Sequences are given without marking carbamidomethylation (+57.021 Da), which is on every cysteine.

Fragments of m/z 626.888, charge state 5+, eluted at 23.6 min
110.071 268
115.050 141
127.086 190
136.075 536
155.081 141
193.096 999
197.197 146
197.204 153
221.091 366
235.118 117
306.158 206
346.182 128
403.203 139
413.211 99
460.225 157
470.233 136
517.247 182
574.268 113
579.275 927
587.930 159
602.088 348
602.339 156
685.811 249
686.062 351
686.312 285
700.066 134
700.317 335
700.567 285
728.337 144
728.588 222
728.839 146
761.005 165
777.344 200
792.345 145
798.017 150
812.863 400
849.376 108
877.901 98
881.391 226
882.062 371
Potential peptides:
1. GYLGPPHQGPPMHHASGHDTRGPSSHEMR, 90%
Modified residues: none; Formula: C132H196N46O40S2; Calculated monoisotopic mass: 3129.4158 Da; Cleavages seen: 8 of 28; From protein: Cleavage stimulation factor subunit 2 tau variant (CSTF2T, Q9H0L4); Location: 353-381; Taxon: Homo sapiens; Neutral mass: 3129.404 Da
Peaks accounted for: 306.16 [y2+], 579.28 [y10++], 777.34 [y14++], 812.86 [y15++], 881.39 [y16++], 587.93 [y16+++], 761.01 [y21+++], 849.38 [y23+++], 221.09 [b2+], 470.23 [b5-H2O+], 193.10 [a2+], 127.09 [internal-GP-CO], 155.08 [internal-GP], 235.12 [internal-PH], 517.25 [internal-PPHQG], 110.07 [immonium H], 136.08 [immonium Y]

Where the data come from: Sample source (organism): Homo sapiens. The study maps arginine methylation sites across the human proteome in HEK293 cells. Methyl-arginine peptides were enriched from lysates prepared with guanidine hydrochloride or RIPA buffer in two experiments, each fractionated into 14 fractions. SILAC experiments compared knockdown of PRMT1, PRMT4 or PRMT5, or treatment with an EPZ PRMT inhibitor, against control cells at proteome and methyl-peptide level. Experimental condition: strain: HEK293; material: cells; method: SILAC labelling; fraction: 04. The enzyme used for digestion was trypsin. For these spectra the fragmentation method was HCD.